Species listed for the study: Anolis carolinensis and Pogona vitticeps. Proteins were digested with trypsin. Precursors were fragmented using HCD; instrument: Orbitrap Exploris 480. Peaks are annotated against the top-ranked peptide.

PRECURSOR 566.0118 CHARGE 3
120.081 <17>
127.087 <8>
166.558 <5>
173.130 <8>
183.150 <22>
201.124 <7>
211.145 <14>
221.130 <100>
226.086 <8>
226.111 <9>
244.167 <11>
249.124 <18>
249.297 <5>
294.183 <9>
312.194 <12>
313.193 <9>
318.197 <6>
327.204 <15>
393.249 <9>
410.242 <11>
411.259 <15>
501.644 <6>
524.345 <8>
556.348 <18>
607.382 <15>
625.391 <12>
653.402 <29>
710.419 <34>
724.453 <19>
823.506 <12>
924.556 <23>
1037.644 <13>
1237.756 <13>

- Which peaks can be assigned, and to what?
  244.167 is y2; 556.348 is y5; 653.402 is y6; 327.204 is y6^2+; 710.419 is y7; 823.506 is y8; 924.556 is y9; 1037.644 is y10; 1237.756 is y12; 724.453 is y14^2+; 249.124 is b2; 318.197 is y6-18^2+; 221.130 is a2; 173.130 is internal-TV-28; 183.150 is internal-PI-28; 201.124 is internal-TV; 211.145 is internal-PI; 294.183 is internal-PIT-18; 312.194 is internal-PIT; 410.242 is internal-PPSK; 411.259 is internal-PITV; 524.345 is internal-PITVI; 625.391 is internal-PITVIT; 120.081 is Imm-F

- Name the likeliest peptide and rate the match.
  TFPITVITLGPPSKPK
Probability correct: 0.99

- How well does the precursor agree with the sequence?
  Compared with the calculated m/z (566.0063), the error amounts to +9.7 ppm.

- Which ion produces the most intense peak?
  m/z 221.130, ion a2, the first 2 residues (TF), charge 1+, minus CO.